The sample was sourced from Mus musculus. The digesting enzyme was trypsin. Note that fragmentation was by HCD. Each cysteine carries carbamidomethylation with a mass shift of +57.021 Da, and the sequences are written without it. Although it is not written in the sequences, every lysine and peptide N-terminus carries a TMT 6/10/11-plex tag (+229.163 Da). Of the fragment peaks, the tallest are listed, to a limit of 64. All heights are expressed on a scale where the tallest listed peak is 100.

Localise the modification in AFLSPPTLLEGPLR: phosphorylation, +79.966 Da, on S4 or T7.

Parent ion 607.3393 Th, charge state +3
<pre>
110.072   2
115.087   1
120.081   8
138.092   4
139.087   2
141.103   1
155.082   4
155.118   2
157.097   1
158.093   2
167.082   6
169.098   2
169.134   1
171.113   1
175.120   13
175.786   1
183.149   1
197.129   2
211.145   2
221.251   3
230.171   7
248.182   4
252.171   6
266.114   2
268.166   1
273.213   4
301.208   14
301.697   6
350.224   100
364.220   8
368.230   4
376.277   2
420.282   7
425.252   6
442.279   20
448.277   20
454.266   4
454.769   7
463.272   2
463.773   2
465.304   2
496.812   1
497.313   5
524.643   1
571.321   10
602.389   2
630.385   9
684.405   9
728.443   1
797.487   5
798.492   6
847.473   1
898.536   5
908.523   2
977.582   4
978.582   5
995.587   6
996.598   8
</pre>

Site = S4; peptide = AFLS[Phospho]PPTLLEGPLR. For y8 at 898.536 and y9 at 995.587, S4 gives a match and placement on T7 gives none.

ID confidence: 0.99
Fragment assignments:
120.081 F immonium
158.093 y1-NH3
175.120 y1
230.171 cleaved tag
268.166 int(GPL)
273.213 a1
301.208 b1
368.230 y3-NH3
420.282 a2
425.252 y4-NH3
442.279 y4
448.277 b2
571.321 y5
630.385 b4-H3PO4
684.405 y6
797.487 y7
898.536 y8
977.582 y9-H2O
995.587 y9